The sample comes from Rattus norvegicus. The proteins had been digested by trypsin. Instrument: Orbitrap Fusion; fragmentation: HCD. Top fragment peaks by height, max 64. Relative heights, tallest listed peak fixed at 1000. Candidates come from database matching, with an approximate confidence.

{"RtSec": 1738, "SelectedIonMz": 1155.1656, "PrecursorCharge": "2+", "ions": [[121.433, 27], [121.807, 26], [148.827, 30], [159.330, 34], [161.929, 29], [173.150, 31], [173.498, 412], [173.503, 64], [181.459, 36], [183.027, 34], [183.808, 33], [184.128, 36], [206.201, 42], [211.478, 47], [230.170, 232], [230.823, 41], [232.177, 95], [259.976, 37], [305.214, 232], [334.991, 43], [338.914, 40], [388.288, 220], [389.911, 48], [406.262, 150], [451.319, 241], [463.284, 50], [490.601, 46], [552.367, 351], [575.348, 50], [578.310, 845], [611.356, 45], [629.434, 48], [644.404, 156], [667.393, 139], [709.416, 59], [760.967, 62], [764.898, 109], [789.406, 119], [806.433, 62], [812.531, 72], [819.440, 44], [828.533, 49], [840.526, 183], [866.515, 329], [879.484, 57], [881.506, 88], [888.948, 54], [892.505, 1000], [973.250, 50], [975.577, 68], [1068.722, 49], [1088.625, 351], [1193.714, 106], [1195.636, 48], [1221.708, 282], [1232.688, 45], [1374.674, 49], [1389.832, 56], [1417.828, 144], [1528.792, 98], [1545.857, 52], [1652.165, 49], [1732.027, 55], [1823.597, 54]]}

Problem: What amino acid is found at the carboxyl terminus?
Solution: Lysine [K].

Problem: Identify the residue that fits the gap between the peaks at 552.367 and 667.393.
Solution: A gap of 115.026 fits aspartate (D), residue mass 115.027.

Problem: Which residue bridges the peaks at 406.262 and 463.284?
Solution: Measured gap 57.022 versus residue mass 57.021: a match to glycine (G).

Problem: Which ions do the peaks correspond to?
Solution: 451.319 y1+ +K(+304.21) | 552.367 y2+ +T | 667.393 y3+ +D | 892.505 y5+ +PQ | 1088.625 y7+ +PV | 760.967 y8++ +K(+304.21) | 1732.027 y10+ +PN | 866.515 y10++ | 406.262 b1+ +(+304.21)-T | 463.284 b2+ +G | 578.310 b3+ +D | 789.406 b5+ +PN | 1221.708 b6+ +K(+304.21) | 611.356 b6++ | 1417.828 b8+ +PV | 709.416 b8++ | 879.484 b11++ +PQD | 1193.714 a6+ | 1389.832 a8+ | 629.434 int(K(+304.21)PV) | 644.404 int(PNK(+304.21)) | 840.526 int(PNK(+304.21)PV) | 305.214 whole tag

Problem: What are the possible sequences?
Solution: (+304.21)-TGDPNK(+304.21)PVPQDTK(+304.21) (almost certain, 99%)

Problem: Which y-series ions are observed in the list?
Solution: y1, y2, y3, y5, y7, y8 and y10.

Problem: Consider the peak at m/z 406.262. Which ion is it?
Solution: m/z 406.262 is due to b1+, that is, the first residue (T), charge 1+.

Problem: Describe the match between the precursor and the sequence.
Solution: Calculated m/z: 1155.1677; error: -1.8 ppm.